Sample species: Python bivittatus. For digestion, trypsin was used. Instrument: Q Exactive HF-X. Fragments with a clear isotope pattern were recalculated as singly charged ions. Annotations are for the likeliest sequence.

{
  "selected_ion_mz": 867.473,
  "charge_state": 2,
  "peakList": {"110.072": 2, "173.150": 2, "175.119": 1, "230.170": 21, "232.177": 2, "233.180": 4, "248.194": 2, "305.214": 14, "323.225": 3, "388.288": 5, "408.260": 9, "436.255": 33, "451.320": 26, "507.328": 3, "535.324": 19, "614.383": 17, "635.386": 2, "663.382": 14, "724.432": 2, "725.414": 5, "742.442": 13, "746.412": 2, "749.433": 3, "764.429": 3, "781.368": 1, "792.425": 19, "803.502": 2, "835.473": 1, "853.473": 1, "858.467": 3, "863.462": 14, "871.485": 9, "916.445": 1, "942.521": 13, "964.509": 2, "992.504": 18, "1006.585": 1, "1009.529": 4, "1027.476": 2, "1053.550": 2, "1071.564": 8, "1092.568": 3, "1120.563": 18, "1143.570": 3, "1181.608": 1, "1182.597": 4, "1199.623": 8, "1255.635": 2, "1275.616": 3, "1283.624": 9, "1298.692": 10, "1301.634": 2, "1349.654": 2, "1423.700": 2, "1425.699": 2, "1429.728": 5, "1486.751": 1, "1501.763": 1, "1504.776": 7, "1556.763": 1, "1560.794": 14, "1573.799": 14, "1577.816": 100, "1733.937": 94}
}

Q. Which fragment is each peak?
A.
y1 451.320
y2 614.383
y3 742.442
y4 871.485
y5 942.521
y6 1071.564
y7 1199.623
y8 1298.692
b1 436.255
b2 535.324
b3 663.382
b4 792.425
b5 863.462
b6 992.504
b7 1120.563
b8 1283.624
y3-H2O 724.432
y3-NH3 725.414
y4-H2O 853.473
y6-H2O 1053.550
y7-H2O 1181.608
y7-NH3 1182.597
a1 408.260
a2 507.328
a3 635.386
a4 764.429
a6 964.509
a7 1092.568
a8 1255.635
precursor-H2O++ 858.467
precursor 1733.937
cleaved tag 305.214

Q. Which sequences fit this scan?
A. [TMTpro]-MVQEAEQYK[TMTpro]
Chance of being right: 99%
Alternatives: none

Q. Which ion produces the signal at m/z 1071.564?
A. m/z: 1071.564 | Ion: y6 | Description: the last 6 residues (EAEQYK), charge 1+

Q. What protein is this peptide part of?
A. Heat shock cognate 71 kDa protein-like (LOC103059585, A0A9F2WEE5), residues 518 to 526.

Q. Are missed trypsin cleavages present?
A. Missed sites: 0.